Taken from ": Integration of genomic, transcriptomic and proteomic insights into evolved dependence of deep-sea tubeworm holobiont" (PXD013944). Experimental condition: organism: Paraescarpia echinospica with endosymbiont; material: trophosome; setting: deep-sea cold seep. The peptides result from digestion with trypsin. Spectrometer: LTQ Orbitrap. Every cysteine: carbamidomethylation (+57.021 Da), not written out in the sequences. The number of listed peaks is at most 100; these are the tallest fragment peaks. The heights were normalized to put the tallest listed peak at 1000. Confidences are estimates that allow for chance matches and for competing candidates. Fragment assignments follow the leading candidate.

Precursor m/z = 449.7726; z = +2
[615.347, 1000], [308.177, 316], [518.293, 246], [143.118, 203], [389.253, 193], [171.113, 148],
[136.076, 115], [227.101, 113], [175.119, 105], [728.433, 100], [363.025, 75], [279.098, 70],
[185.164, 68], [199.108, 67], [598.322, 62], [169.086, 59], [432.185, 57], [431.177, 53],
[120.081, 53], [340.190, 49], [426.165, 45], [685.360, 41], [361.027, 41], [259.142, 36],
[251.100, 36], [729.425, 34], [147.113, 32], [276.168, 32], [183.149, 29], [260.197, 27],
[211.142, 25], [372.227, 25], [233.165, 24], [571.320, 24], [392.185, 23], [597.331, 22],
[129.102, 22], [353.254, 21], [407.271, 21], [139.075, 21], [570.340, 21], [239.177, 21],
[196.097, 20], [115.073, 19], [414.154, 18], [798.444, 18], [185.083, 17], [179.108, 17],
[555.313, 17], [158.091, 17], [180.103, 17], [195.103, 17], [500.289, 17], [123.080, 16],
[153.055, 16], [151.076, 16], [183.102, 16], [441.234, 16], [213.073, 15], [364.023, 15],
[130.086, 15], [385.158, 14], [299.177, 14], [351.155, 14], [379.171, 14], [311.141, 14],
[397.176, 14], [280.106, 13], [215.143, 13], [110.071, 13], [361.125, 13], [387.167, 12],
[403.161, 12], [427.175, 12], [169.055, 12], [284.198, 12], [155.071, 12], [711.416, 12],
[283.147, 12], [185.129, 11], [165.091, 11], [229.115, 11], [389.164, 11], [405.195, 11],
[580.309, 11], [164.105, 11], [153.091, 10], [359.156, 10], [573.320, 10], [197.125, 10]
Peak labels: 175.119 is y1 +R, 276.168 is y2 +T, 389.253 is y3 +I, 518.293 is y4 +E, 615.347 is y5 +P, 308.177 is y5++, 728.433 is y6 +L, 171.113 is b2 +GL, 284.198 is b3 +L, 158.091 is y1-NH3, 259.142 is y2-NH3, 372.227 is y3-NH3, 500.289 is y4-H2O, 597.331 is y5-H2O, 598.322 is y5-NH3, 143.118 is a2, 199.108 is int PE-CO, 227.101 is int PE, 340.190 is int LPE, 441.234 is int PEIT
Peptide: GLLPEITR
ID confidence: confident, 99%
Mods: none
Molecular formula: C40H71N11O12
Calculated mass: 897.5284 Da
Precursor error: +2.5 ppm
Matched intensity: 63%
Bonds covered: 6 of 7
Measured neutral mass: 897.531 Da